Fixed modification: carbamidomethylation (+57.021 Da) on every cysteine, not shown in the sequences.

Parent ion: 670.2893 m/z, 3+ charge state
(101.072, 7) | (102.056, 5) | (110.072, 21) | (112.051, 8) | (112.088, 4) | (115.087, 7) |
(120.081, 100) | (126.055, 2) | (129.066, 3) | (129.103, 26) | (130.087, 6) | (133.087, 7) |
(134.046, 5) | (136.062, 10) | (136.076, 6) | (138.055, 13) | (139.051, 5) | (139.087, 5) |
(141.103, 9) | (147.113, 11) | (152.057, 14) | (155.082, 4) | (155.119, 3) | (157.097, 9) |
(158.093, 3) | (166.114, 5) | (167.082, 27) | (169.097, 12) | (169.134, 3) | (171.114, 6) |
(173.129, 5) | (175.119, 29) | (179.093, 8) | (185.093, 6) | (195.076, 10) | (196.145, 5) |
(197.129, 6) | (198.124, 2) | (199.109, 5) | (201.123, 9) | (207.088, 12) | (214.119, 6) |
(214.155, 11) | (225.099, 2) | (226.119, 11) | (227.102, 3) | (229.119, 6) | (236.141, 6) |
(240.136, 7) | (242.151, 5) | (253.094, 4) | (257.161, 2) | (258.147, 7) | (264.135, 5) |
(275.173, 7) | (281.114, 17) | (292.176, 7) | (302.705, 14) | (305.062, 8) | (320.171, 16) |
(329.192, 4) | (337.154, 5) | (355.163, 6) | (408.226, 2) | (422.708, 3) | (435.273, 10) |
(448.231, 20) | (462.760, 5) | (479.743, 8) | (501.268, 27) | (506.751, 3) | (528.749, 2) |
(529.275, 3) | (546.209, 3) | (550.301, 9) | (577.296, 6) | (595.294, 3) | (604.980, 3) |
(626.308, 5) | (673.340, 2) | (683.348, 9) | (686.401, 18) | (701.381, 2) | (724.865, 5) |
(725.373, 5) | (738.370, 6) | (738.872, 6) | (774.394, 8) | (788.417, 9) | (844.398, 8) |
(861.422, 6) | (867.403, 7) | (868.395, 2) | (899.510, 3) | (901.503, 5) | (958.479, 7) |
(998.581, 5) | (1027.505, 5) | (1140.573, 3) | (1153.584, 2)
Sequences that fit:
#1 S(ph)HLQPQLS(ph)PSSHDFLR: good, 90%
Modified residues: phosphorylation on S1 and phosphorylation on S8
Molecular formula: C81H127N25O31P2
Precursor mass error: -7.2 ppm
Explained intensity: 35%
Bonds covered: 8 of 15
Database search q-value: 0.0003
Precursor neutral mass: 2007.846 Da
Order not fixed by the main ion series: S1-H2, L3-Q4, P5-S8, S11-H12, F14-L15
Annotation: imm. Q at 101.07 | imm. H at 110.07 | imm. R-NH3 at 112.09 | imm. F at 120.08 | y1-NH3 at 158.09 | y1 at 175.12 | b2-H3PO4 at 207.09 | b2 at 305.06 | b3-H3PO4 at 320.17 | y3 at 435.27 | b4-H3PO4 at 448.23 | y8++ at 479.74 | b4 at 546.21 | y4 at 550.30 | b6-H3PO4 at 673.34 | y12-H3PO4++ at 683.35 | y6 at 774.39 | y7-NH3 at 844.40 | y7 at 861.42 | y8 at 958.48 | y9-H3PO4 at 1027.51 | y10-H3PO4 at 1140.57

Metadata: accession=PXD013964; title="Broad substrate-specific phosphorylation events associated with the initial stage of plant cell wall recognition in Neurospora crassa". The sample under study is from Neurospora crassa. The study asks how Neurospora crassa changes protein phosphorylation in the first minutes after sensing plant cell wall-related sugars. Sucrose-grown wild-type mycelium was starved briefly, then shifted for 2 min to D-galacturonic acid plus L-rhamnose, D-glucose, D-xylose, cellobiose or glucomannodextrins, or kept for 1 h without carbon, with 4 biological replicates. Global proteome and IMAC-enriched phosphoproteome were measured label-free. Sample conditions: strain: FGSC 2489; genotype: wild type; medium: Vogel's salts, pre-grown on 2% sucrose; treatment: D-glucose; dose: 2 mM; time: 2 minute; extract: IMAC phosphopeptide enrichment. The proteins were cleaved with trypsin. Analysis was carried out on Q Exactive.